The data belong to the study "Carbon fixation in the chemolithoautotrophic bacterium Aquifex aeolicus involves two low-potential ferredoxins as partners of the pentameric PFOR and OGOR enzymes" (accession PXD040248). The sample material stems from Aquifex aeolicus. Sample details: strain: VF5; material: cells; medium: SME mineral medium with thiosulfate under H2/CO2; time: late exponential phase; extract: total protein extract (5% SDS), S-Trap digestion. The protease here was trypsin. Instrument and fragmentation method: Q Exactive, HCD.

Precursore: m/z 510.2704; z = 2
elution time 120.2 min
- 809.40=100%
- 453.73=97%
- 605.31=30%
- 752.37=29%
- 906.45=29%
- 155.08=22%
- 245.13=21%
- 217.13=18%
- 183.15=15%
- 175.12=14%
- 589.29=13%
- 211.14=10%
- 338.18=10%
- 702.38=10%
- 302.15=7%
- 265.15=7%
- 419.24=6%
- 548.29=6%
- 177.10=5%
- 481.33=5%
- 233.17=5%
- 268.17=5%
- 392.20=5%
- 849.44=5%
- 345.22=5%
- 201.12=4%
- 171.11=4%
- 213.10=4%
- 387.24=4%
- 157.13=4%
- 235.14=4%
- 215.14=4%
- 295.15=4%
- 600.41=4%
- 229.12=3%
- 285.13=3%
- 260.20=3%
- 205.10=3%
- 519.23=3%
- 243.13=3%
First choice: LPGFGELMR 99%
Precursor mass error: -0.7 ppm
Bonds covered: 7 of 8
Protein: Molybdopterin adenylyltransferase (mog, O66472)
Location: 98-106
Organism: Aquifex aeolicus
Observed mass: 1018.526 Da
Stretches of unproven order: L7-M8
Marked peaks:
- 809.40=100% <y7>
- 453.73=97% <y8 2+>
- 605.31=30% <y5>
- 752.37=29% <y6>
- 906.45=29% <y8>
- 155.08=22% <internal-PG>
- 245.13=21% <?>
- 217.13=18% <?>
- 183.15=15% <a2>
- 175.12=14% <y1>
- 589.29=13% <?>
- 211.14=10% <b2>
- 338.18=10% <?>
- 702.38=10% <?>
- 302.15=7% <internal-PGF>
- 265.15=7% <?>
- 419.24=6% <y3>
- 548.29=6% <y4>
- 177.10=5% <internal-GF-CO>
- 481.33=5% <?>
- 233.17=5% <?>
- 268.17=5% <b3>
- 392.20=5% <?>
- 849.44=5% <?>
- 345.22=5% <?>
- 201.12=4% <?>
- 171.11=4% <?>
- 213.10=4% <?>
- 387.24=4% <?>
- 157.13=4% <?>
- 235.14=4% <?>
- 215.14=4% <internal-EL-CO>
- 295.15=4% <?>
- 600.41=4% <?>
- 229.12=3% <?>
- 285.13=3% <?>
- 260.20=3% <?>
- 205.10=3% <internal-GF>
- 519.23=3% <?>
- 243.13=3% <internal-EL>